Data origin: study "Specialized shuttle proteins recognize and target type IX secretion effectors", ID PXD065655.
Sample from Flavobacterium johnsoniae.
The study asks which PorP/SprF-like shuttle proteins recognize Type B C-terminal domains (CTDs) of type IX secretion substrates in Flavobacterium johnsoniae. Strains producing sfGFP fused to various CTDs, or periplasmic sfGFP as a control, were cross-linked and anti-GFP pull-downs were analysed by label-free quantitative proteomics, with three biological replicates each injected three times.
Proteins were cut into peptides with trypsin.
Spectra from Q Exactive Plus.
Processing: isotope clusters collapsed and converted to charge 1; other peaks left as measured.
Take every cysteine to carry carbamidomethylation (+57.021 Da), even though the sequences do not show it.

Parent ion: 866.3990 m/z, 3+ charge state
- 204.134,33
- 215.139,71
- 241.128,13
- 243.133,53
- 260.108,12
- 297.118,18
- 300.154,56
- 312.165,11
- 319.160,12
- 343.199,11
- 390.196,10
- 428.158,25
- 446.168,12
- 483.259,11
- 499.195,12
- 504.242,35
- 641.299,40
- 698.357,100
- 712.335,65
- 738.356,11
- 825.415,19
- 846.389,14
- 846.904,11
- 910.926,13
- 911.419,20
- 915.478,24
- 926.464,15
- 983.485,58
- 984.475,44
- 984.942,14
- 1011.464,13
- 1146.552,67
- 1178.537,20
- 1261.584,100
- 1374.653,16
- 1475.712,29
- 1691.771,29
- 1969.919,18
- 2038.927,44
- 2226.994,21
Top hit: IEGAGMAFESETIDYGTIAHNADGK
Certainty: secure, 99%
Mods: none
Formula: C111H169N29O41S
Calculated monoisotopic mass: 2596.1751 Da
Precursor error: +0.0 ppm
Share of listed intensity explained: 70%
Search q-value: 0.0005
Protein: DUF1573 domain-containing protein (Fjoh_1722, A5FJ62)
Protein's organism: Flavobacterium johnsoniae
Observed mass: 2596.175 Da
Order not shown by the fragments: I1-E2, G5-M6, A7-F8, S10-E11, G24-K25
Peak annotations: y2 204.134, a2 215.139, b2 243.133, b3 300.154, y3 319.160, int GTIA 343.199, y4 390.196, y5 504.242, y6 641.299, y7 712.335, y14^2 738.356, y8 825.415, y16^2 846.389, y17^2 910.926, y9 926.464, y10 983.485, y19-NH3^2 1011.464, y11 1146.552, y12 1261.584, y13 1374.653, y14 1475.712, y16 1691.771, y19 2038.927, y21 2226.994